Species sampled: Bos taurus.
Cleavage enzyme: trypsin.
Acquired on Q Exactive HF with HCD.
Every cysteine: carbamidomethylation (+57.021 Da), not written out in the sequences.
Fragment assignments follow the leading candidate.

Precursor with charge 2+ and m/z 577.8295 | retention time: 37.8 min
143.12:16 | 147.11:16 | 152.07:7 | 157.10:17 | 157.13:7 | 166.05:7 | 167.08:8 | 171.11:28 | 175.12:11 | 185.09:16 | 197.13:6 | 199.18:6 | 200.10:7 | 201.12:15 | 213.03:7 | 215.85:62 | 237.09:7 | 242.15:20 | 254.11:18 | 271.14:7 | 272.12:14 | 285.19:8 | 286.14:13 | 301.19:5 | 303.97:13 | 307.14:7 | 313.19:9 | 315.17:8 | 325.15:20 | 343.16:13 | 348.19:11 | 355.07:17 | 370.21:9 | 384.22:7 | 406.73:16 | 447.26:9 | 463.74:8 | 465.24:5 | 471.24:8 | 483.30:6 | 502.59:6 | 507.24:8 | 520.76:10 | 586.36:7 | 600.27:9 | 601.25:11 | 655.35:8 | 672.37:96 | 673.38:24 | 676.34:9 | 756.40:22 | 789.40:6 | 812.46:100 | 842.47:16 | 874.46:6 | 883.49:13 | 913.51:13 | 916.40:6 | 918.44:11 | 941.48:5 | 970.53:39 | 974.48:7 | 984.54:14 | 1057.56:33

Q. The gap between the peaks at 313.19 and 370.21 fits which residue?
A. Observed difference: 57.02. Matching residue: glycine (G). Residue mass: 57.02.

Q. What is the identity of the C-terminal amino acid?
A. Lysine (K).

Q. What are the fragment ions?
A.
147.11,y1
348.19,y3
447.26,y4
672.37,y6
842.47,y8
913.51,y9
984.54,y10
171.11,b2
242.15,b3
313.19,b4
370.21,b5
483.30,b6
655.35,y6-NH3
384.22,y7-H2O(2+)
143.12,a2
285.19,a4
200.10,int AAG
271.14,int AAAG

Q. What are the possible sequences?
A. VAAAGIPQVNSK (99%)